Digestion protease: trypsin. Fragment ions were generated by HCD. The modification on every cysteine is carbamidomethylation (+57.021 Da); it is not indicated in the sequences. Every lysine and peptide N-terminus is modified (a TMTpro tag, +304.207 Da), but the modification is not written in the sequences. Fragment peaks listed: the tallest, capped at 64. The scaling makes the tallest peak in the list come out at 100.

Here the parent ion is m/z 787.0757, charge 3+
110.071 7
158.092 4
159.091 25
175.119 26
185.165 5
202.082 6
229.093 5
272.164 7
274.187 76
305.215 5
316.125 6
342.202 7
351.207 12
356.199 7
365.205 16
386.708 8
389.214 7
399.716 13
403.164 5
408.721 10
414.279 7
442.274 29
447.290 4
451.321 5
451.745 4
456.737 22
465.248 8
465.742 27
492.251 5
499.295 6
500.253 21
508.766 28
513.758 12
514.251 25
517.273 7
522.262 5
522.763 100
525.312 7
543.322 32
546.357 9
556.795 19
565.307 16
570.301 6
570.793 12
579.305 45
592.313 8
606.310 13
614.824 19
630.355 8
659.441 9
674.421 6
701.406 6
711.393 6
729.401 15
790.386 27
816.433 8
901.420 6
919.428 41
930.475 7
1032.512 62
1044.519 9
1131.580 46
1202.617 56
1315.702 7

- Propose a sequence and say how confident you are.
  HTWSNNLAVLECLQDVR (99%)

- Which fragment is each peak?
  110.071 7 imm H
158.092 4 y1-17
159.091 25 imm W
175.119 26 y1
185.165 5 n/a
202.082 6 int. SN
229.093 5 int. NN
272.164 7 b2^2
274.187 76 y2
305.215 5 intact tag
316.125 6 int. SNN
342.202 7 int. VLE
351.207 12 n/a
356.199 7 b3-18^2
365.205 16 b3^2
386.708 8 n/a
389.214 7 y3
399.716 13 b4-18^2
403.164 5 int. LEC
408.721 10 b4^2
414.279 7 a1
442.274 29 b1
447.290 4 n/a
451.321 5 n/a
451.745 4 n/a
456.737 22 b5-18^2
465.248 8 n/a
465.742 27 b5^2
492.251 5 n/a
499.295 6 n/a
500.253 21 n/a
508.766 28 n/a
513.758 12 b6-18^2
514.251 25 b6-17^2
517.273 7 y4
522.262 5 n/a
522.763 100 b6^2
525.312 7 b2-18
543.322 32 b2
546.357 9 n/a
556.795 19 n/a
565.307 16 n/a
570.301 6 b7-18^2
570.793 12 b7-17^2
579.305 45 b7^2
592.313 8 n/a
606.310 13 b8-17^2
614.824 19 b8^2
630.355 8 y5
659.441 9 n/a
674.421 6 n/a
701.406 6 a3
711.393 6 b3-18
729.401 15 b3
790.386 27 y6
816.433 8 b4
901.420 6 y7-18
919.428 41 y7
930.475 7 b5
1032.512 62 y8
1044.519 9 b6
1131.580 46 y9
1202.617 56 y10
1315.702 7 y11

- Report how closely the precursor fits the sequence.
  The calculated m/z is 787.0764, so the error is -0.9 ppm.

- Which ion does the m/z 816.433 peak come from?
  m/z 816.433 is labelled b4, which refers to the first 4 residues (HTWS), charge 1+.

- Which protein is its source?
  Golgi apparatus protein 1 (GLG1, Q92896), residues 129 to 145.

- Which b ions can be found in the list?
  b1, b2, b3, b4, b5, b6, b7 and b8.